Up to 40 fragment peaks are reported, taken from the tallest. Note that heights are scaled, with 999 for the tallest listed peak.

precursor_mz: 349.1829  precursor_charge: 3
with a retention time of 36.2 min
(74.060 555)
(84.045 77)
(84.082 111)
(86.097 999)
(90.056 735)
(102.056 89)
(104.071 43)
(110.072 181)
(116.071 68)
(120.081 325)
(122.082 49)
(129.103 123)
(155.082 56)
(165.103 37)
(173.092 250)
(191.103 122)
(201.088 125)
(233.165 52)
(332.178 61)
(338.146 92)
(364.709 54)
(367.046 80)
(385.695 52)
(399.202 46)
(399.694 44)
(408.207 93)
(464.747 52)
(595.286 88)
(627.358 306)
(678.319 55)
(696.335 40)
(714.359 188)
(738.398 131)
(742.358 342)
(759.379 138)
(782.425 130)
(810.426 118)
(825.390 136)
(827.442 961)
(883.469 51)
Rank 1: AEHKEFITA, probability 0.99
Explained intensity: 72% | Bonds covered: 6 of 8 | Protein match: RRP12-like protein (RRP12, Q5JTH9) | Species: Homo sapiens | Observed mass: 1044.527 Da | Stretches of unproven order: A1-E2, K4-E5
Peak assignments: 90.06 y1, 191.10 y2, 201.09 b2, 338.15 b3, 595.29 b5, 742.36 b6, 827.44 y7-H2O, 173.09 a2, 714.36 a6, 74.06 immonium T, 84.05 immonium E-H2O, 84.08 immonium K-NH3, 86.10 immonium L/I, 102.06 immonium E, 110.07 immonium H, 120.08 immonium F

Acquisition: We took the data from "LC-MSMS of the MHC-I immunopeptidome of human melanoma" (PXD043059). In terms of species, the sample is from Homo sapiens. Recorded for this sample: extract: MHC class I immunoprecipitated peptides. No enzymatic digestion preceded the measurement of these peptides. The data come from orbitrap.